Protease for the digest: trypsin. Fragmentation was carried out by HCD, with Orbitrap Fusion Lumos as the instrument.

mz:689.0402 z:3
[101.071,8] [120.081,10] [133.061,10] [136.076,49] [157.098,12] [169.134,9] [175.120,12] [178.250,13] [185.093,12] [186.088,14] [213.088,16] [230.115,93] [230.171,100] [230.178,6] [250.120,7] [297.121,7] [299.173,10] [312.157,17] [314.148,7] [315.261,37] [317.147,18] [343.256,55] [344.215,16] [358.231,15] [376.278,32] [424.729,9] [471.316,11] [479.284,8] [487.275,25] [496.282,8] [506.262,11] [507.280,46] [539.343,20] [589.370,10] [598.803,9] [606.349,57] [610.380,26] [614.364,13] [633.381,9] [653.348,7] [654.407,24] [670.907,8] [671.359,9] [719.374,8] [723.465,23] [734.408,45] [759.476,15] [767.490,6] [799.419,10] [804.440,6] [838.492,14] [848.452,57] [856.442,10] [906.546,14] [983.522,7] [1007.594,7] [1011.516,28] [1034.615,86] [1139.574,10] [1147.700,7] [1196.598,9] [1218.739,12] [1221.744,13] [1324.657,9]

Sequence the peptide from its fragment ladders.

For the precursor at m/z 689.0402 in charge state 3+, the neutral mass is 2064.099 Da.

Beginning at water plus a proton (19.018), read the y ions from the C-terminus:
y1 133.061: +114.043 = N
y2 230.115: +97.054 = P
y3 317.147: +87.032 = S
Last y ion to whole peptide (MH+): 1747.96 = an unassigned stretch

b series, read from the N-terminus, starting from a proton (1.007):
b1 344.215: +343.208 = N with the terminal +229.16
b2 507.280: +163.065 = Y
b3 606.349: +99.069 = V
b4 734.408: +128.059 = Q
b5 848.452: +114.044 = N
b6 1011.516: +163.064 = Y
b7 1139.574: +128.058 = Q
b8 1196.598: +57.024 = G
b9 1324.657: +128.059 = Q

The complement of y 317.147 lies 424.31 from b 1324.657: an unassigned stretch

From these steps alone: (+229.16)-NYVQNYQGQ[424.31]SPN.

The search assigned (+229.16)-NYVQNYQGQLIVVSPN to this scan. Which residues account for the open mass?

424.31: LIVV, 424.305 by calculation
Its calculated mass is 2064.084 Da, and the precursor gives 2064.099.

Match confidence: almost certain, 99%
Fragment matches: 101.07 imm Q | 133.06 y1 | 136.08 imm Y | 213.09 y2-NH3 | 230.12 y2 | 230.17 tag ion | 299.17 internal-GQL | 314.15 internal-QGQ | 317.15 y3 | 344.22 b1 | 479.28 a2 | 507.28 b2 | 606.35 b3 | 734.41 b4 | 848.45 b5 | 983.52 a6 | 1011.52 b6 | 1139.57 b7 | 1196.60 b8 | 1324.66 b9